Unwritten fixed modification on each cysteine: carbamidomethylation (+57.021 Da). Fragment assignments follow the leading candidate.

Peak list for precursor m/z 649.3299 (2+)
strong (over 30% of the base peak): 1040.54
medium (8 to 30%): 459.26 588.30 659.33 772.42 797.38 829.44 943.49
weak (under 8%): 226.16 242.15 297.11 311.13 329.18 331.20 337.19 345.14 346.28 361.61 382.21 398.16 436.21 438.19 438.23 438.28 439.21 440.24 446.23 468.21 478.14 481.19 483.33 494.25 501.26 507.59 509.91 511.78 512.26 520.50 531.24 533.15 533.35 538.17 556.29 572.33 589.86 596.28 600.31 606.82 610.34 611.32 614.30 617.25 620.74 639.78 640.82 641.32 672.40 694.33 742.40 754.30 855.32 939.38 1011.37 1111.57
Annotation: 331.20 -> y3 +SPK; 459.26 -> y4 +Q; 588.30 -> y5 +E; 659.33 -> y6 +A; 772.42 -> y7 +L; 829.44 -> y8 +G; 943.49 -> y9 +N; 1040.54 -> y10 +P; 1111.57 -> y11 +A; 556.29 -> y11²⁺; 226.16 -> y2-H2O; 641.32 -> y6-H2O; 512.26 -> y10-NH3²⁺; 640.82 -> p-NH3²⁺; 242.15 -> internal GLA; 345.14 -> internal EQS; 382.21 -> internal PNGL
Call: WAPNGLAEQSPK, 0.99
Mods: none
Calculated mass: 1296.6463 Da
Mass error: -0.8 ppm
Explained intensity: 63%
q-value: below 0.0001
Protein: C-22 sterol desaturase ERG5 (erg5, O13820)
Residues: 438-449
Organism: Schizosaccharomyces pombe

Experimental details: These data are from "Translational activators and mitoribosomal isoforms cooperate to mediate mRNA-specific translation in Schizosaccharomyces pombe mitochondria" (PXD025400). This one is from Schizosaccharomyces pombe 927. Recorded for this sample: material: mitochondria; extract: anti-cMyc immunoprecipitate. Proteins were proteolysed with trypsin. Measurements were performed with timsTOF Pro as the instrument.